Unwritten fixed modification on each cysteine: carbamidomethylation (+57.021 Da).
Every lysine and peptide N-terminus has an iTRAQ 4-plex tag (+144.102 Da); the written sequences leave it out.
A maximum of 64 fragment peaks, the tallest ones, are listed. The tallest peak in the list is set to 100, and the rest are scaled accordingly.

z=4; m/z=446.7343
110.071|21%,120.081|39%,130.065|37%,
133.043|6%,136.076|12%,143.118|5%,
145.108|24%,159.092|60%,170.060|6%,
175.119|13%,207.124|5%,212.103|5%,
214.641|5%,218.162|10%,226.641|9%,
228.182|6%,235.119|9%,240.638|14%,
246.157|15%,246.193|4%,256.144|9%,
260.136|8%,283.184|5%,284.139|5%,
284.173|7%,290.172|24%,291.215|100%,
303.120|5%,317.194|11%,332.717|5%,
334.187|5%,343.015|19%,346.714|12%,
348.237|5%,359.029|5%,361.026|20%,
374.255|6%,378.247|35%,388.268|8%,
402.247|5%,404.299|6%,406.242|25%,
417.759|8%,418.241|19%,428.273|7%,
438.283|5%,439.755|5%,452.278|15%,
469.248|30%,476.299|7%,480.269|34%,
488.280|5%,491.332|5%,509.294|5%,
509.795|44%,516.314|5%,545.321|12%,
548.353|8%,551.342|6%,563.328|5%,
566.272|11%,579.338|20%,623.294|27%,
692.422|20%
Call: TPHVLWPWGCDK
ID confidence: very strong
Other contenders: none
Elemental formula: C78[13C]6H122N20[15N]2O19S
Share of listed intensity explained: 52%
Bonds covered: 10 of 11
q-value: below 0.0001
From protein: Epididymis-specific alpha-mannosidase (Man2b2, O54782)
Residues: 279-290
Taxon: Mus musculus
Order not shown by the fragments: P2-H3
Identified fragments: 291.215 y1 | 159.092 imm(W) | 480.269 b3 | 623.294 y4 | 406.242 y2 | 290.172 b4²⁺ | 145.108 intact tag | 110.071 imm(H) | 579.338 b4 | 692.422 b5 | 452.278 a3 | 246.157 b1 | 240.638 b3²⁺ | 346.714 b5²⁺ | 566.272 y3 | 218.162 a1 | 256.144 int. WP-CO | 235.119 int. PH | 133.043 imm(C(cam)) | 551.342 a4 | 334.187 int. PHV | 439.755 b6²⁺ | 207.124 int. PH-CO | 488.280 b7²⁺ | 284.139 int. WP

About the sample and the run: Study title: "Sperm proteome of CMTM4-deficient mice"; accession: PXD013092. The sample was taken from Mus musculus. Pooled sperm proteins reduced with DTT, alkylated with iodoacetamide, trypsin digested overnight, iTRAQ labelled; analysed on a Q Exactive. Sample details: material: sperm; itraq mix: Cmtm4 knockout and wild type. Proteins were proteolysed with trypsin. MS instrument: Q Exactive.